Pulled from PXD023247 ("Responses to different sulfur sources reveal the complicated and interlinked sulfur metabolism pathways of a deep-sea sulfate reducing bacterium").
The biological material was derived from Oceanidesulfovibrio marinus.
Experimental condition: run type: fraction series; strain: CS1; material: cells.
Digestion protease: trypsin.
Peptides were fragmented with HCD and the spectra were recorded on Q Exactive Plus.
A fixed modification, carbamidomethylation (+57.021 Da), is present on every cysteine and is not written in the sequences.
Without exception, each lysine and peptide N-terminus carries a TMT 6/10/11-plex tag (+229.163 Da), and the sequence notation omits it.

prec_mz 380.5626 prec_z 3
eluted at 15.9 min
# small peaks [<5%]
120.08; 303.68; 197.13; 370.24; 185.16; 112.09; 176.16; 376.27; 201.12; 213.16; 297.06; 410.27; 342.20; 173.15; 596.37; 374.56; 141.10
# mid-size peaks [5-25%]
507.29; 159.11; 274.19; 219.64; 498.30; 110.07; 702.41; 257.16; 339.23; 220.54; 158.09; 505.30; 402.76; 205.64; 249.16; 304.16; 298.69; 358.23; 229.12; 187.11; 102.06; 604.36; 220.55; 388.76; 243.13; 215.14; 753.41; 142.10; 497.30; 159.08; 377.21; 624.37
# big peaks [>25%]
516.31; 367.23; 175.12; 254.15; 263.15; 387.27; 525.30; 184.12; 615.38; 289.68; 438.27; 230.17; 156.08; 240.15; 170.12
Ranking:
#1 HASVELVR (very high, 99%)
Elemental formula: C47[13C]4H87N14[15N]O14; Calculated mass: 1138.6661 Da; Residues the ladder does not order: none
Fragment assignments: 102.06 (immonium E); 110.07 (immonium H); 112.09 (immonium R-NH3); 158.09 (y(1)-NH3); 159.08 (internal-AS); 159.11 (internal-SV-CO); 175.12 (y(1)); 184.12 (b(1)²⁺); 185.16 (internal-LV-CO); 187.11 (internal-SV); 201.12 (internal-VE-CO); 213.16 (internal-LV); 215.14 (internal-EL-CO); 219.64 (b(2)²⁺); 229.12 (internal-VE); 230.17 (tag ion); 243.13 (internal-EL); 254.15 (b(3)-H2O²⁺); 257.16 (y(2)-NH3); 263.15 (b(3)²⁺); 274.19 (y(2)); 303.68 (b(4)-H2O²⁺); 339.23 (a(1)); 342.20 (internal-VEL); 367.23 (b(1)); 370.24 (y(3)-NH3); 374.56 (parent-H2O³⁺); 377.21 (b(5)²⁺); 387.27 (y(3)); 410.27 (a(2)); 438.27 (b(2)); 497.30 (a(3)); 498.30 (y(4)-H2O); 507.29 (b(3)-H2O); 516.31 (y(4)); 525.30 (b(3)); 596.37 (a(4)); 615.38 (y(5)); 624.37 (b(4)); 702.41 (y(6)); 753.41 (b(5))